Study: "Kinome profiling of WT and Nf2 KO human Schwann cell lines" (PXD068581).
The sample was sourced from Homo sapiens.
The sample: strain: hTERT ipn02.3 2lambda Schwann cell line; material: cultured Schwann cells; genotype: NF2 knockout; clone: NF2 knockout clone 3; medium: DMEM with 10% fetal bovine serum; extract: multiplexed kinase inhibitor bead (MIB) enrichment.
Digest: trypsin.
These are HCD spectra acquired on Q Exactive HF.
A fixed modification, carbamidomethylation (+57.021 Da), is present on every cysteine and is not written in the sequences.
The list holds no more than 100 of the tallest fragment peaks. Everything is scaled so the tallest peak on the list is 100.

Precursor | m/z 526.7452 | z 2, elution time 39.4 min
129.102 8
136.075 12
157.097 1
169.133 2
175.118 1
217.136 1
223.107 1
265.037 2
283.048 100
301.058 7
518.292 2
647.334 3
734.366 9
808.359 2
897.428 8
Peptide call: LMDVCATSR
P(correct): 90%
Modifications: only the fixed ones
Theoretical neutral mass: 1051.4791 Da
Precursor error: -3.0 ppm
Protein match: Cyclin-dependent kinase 4 (CDK4, P11802)
Location: 74-82
Order taken from the database: L1-M2, D3-S8
Peak identities: 175.118 (y1), 808.359 (y7), 217.136 (a2)